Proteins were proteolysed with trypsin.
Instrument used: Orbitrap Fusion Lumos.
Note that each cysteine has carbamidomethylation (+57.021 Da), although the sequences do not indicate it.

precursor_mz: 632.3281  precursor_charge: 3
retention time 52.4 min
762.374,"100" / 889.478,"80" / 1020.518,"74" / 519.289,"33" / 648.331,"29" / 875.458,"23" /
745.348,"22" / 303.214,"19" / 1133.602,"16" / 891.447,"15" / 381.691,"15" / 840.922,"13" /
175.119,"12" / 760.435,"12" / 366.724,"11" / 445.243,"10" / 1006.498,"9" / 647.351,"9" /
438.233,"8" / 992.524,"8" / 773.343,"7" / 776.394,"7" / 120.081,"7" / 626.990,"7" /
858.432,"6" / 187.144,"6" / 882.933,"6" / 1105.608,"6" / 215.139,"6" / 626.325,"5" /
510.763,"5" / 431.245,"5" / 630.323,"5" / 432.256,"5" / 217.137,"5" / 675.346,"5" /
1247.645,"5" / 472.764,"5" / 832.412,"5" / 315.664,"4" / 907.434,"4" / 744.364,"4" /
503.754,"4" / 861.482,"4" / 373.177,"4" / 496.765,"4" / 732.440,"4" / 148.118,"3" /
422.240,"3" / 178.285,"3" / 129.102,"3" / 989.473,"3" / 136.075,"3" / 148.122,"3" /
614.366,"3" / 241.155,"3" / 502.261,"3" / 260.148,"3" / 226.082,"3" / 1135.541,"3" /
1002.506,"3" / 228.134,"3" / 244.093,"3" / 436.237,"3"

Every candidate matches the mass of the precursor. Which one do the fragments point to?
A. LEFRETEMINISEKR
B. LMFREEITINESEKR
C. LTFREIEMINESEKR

Pick C, LTFREIEMINESEKR. A count of matched b and y ions gives 8 for A, 15 for B and 24 for C.

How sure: very strong
Identified fragments: {"120.08": "imm. F", "175.12": "y1", "187.14": "a2", "215.14": "b2", "226.08": "NE-H2O internal", "228.13": "IN internal", "244.09": "NE internal", "260.15": "y4 2+", "303.21": "y2", "315.66": "b5-NH3 2+", "373.18": "y6-NH3 2+", "381.69": "y6 2+", "432.26": "y3", "436.24": "b7-H2O 2+", "438.23": "y7 2+", "445.24": "b7 2+", "502.26": "y4-NH3", "503.75": "y8 2+", "510.76": "b8 2+", "519.29": "y4", "626.33": "p-H2O 3+", "630.32": "b5-NH3", "647.35": "b5", "648.33": "y5", "732.44": "a6", "744.36": "y6-H2O", "745.35": "y6-NH3", "760.44": "b6", "762.37": "y6", "832.41": "y13-NH3 2+", "840.92": "y13 2+", "858.43": "y7-NH3", "861.48": "a7", "875.46": "y7", "882.93": "y14-NH3 2+", "889.48": "b7", "891.45": "y14 2+", "989.47": "y8-NH3", "992.52": "a8", "1002.51": "b8-H2O", "1006.50": "y8", "1020.52": "b8", "1105.61": "a9", "1133.60": "b9", "1135.54": "y9", "1247.65": "b10"}